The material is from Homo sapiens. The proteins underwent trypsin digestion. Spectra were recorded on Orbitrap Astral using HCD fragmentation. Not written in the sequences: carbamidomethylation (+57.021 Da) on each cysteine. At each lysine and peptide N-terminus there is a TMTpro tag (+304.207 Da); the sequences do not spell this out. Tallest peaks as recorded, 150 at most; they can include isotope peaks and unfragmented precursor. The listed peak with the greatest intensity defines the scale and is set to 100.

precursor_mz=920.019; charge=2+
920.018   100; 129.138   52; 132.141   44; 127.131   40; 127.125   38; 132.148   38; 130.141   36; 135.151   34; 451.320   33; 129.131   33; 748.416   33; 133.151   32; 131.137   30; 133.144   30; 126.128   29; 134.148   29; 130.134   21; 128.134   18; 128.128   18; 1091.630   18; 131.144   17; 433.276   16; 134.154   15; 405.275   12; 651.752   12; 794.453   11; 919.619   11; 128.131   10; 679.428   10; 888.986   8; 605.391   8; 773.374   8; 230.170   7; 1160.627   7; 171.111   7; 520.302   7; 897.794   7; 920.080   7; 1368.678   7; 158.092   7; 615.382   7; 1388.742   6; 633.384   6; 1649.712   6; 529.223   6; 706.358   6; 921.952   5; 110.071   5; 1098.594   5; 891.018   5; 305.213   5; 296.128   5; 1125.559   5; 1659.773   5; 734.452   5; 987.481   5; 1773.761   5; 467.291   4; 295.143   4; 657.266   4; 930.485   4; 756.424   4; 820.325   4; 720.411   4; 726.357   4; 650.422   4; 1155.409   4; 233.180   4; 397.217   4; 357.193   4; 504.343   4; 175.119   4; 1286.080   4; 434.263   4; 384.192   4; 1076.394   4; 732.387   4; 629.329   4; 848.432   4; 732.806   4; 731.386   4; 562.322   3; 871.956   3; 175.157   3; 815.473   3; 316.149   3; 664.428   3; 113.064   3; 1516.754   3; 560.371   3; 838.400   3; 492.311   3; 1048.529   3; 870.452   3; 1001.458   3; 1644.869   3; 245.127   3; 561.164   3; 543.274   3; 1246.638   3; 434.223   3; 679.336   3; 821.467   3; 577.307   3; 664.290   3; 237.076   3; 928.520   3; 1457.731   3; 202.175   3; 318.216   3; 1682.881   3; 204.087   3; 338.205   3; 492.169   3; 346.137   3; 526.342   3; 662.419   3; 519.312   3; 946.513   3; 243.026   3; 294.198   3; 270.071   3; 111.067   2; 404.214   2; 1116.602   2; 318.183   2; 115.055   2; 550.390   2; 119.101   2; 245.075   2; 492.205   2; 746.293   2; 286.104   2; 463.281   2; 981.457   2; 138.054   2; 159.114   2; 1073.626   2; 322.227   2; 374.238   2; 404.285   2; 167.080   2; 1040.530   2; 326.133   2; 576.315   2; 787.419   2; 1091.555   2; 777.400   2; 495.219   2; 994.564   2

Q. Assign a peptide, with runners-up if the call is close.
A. QSLDPTVDEVK [99%]

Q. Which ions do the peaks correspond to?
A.
m/z 126.128: reporter
m/z 127.125: reporter
m/z 127.131: reporter
m/z 128.128: reporter
m/z 128.131: reporter
m/z 128.134: reporter
m/z 129.131: reporter
m/z 129.138: reporter
m/z 130.134: reporter
m/z 130.141: reporter
m/z 131.137: reporter
m/z 131.144: reporter
m/z 132.141: reporter
m/z 132.148: reporter
m/z 133.144: reporter
m/z 133.151: reporter
m/z 134.148: reporter
m/z 134.154: reporter
m/z 135.151: reporter
m/z 305.213: tag ion
m/z 316.149: int SLD
m/z 405.275: a1
m/z 433.276: b1
m/z 451.320: y1
m/z 492.311: a2
m/z 520.302: b2
m/z 550.390: y2
m/z 605.391: a3
m/z 615.382: b3-H2O
m/z 633.384: b3
m/z 679.428: y3
m/z 731.386: b4-NH3
m/z 748.416: b4
m/z 794.453: y4
m/z 920.018: precursor^2
m/z 928.520: b6-H2O
m/z 946.513: b6
m/z 994.564: y6
m/z 1073.626: y7-H2O
m/z 1091.630: y7
m/z 1160.627: b8
m/z 1388.742: b10

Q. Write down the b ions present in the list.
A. b1, b2, b3, b4, b6, b8 and b10.

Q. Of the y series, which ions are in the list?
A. y1, y2, y3, y4, y6 and y7.

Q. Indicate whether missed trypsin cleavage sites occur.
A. Missed cleavages: none.

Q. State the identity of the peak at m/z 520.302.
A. The peak at m/z 520.302 is the ion b2, which here means the first 2 residues (QS), charge 1+.